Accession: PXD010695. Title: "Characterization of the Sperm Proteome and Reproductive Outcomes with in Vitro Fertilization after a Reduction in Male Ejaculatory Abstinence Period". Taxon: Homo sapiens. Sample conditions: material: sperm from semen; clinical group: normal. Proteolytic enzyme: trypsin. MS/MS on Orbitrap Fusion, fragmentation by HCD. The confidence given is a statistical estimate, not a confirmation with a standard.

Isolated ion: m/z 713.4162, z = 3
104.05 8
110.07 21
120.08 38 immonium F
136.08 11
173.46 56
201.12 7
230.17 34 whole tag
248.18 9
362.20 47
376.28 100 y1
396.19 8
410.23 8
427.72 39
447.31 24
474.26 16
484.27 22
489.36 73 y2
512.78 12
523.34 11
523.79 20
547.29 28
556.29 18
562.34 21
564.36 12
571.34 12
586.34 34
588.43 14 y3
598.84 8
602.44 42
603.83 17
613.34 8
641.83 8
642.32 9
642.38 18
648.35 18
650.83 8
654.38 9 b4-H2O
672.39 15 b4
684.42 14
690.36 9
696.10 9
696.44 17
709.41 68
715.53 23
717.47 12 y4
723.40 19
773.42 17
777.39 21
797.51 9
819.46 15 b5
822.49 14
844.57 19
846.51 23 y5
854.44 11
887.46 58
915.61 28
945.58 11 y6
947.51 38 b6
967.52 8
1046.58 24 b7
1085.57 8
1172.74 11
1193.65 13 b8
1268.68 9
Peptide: (tmt)-QINSFQVFVEEVLK(tmt)
Confidence: 0.99
Alternatives: none in contention
Modified residues: a TMT 6/10/11-plex tag on the N-terminus and a TMT 6/10/11-plex tag on K14
Molecular formula: C94[13C]8H162N20[15N]2O27
Backbone bonds with an ion: 10 of 13
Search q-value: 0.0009
From protein: BTB/POZ domain-containing protein KCTD21 (KCTD21, Q4G0X4)
Protein positions: 216-229
Species: Homo sapiens
Order not fixed by the main ion series: Q1-S4
Looks chimeric with: (tmt)-DGALHMIGSLAEILLK(tmt), 3+, precursor 713.76. Ions: b4 at 586.34 | y3 at 602.44 | y4 at 715.53 | b5 at 723.40 | y5 at 844.57 | b6 at 854.44 | y6 at 915.61 | b7 at 967.52 | y9 at 1172.74